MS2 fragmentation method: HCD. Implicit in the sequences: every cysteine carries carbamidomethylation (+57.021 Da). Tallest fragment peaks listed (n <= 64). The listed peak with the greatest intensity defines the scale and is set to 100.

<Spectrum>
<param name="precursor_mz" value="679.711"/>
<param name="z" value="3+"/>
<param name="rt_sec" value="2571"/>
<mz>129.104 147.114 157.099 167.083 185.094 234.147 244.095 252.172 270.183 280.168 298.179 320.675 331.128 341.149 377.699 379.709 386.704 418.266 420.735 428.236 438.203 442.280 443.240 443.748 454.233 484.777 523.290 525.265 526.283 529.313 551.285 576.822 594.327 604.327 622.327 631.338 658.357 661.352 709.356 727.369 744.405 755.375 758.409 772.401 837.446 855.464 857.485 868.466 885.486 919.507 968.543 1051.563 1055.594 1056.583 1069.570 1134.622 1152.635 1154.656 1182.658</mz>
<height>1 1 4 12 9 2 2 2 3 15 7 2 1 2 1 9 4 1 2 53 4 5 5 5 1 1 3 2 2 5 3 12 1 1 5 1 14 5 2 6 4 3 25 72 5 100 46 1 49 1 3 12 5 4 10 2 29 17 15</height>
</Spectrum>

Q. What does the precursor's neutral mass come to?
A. (m/z − 1.00728) × 3 = 2036.111 Da.

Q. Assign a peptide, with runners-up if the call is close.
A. RTLASENIPSLPPGGELASK
Posterior probability: 99%

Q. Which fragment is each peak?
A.
129.104: y1-H2O
147.114: y1
157.099: int. PS-CO
167.083: int. PS-H2O
185.094: int. PS
234.147: y2
244.095: int. EN
280.168: int. IPS-H2O
298.179: int. IPS
320.675: b6-H2O++
331.128: int. SEN
341.149: int. PGGE
377.699: b7-H2O++
379.709: y8++
386.704: b7++
418.266: y4
428.236: y9++
438.203: int. PPGGE
442.280: b4
454.233: int. ENIP
484.777: y10++
526.283: b10-H2O++
529.313: b5
551.285: int. PPGGEL
576.822: y12++
658.357: b6
661.352: y7
744.405: a7
755.375: b7-NH3
758.409: y8
772.401: b7
837.446: y9-H2O
855.464: y9
857.485: a8
868.466: b8-NH3
885.486: b8
968.543: y10
1051.563: b10-H2O
1069.570: b10
1134.622: y12-H2O
1152.635: y12
1154.656: a11
1182.658: b11

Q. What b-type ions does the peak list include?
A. b4, b5, b6, b7, b8, b10 and b11.

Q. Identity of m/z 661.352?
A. The peak at m/z 661.352 is assigned to y7, which represents the last 7 residues (GGELASK), charge 1+.

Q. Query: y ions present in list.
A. y1, y2, y4, y7, y8, y9, y10 and y12.

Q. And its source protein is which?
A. Protein phosphatase 1A (PPM1A, P35813), residues 335 to 354.